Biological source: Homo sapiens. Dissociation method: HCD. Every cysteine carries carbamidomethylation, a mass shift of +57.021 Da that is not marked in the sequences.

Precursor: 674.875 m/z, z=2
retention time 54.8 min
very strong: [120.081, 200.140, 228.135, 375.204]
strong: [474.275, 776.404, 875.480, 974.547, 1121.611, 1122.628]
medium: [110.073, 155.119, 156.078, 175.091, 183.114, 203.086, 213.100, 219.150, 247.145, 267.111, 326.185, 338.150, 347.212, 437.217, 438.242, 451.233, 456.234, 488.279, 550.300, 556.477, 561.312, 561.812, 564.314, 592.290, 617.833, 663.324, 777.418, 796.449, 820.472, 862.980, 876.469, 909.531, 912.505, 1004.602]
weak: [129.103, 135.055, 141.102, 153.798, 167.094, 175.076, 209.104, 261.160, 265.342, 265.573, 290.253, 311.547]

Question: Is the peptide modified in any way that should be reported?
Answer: No modifications to list.

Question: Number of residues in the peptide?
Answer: It contains 12 residues.

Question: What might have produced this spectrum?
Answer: NLFVVLAHEIGH
Confidence: 0.99

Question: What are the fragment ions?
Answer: a2 = 200.140, b3 = 375.204, imm(F) = 120.081, b2 = 228.135, y8 = 875.480, y7 = 776.404, y10 = 1121.611, y9 = 974.547, b4 = 474.275, y5 = 592.290, y6 = 663.324, y1 = 156.078, imm(H) = 110.073, y10^2+ 13C = 561.812, internal-FV = 247.145, y2 = 213.100, y10^2+ = 561.312, y4-H2O = 437.217, internal-LAHE = 451.233, y8^2+ = 438.242, internal-AHE = 338.150, y3 = 326.185, a3 = 347.212, internal-HE = 267.111, internal-FV-CO = 219.150, internal-AH = 209.104, internal-LF = 261.160

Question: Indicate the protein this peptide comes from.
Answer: Matrix metalloproteinase-28 (MMP28, Q9H239), residues 233 to 244.

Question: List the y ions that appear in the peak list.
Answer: y1, y2, y3, y5, y6, y7, y8, y9 and y10.

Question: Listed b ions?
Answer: b2, b3 and b4.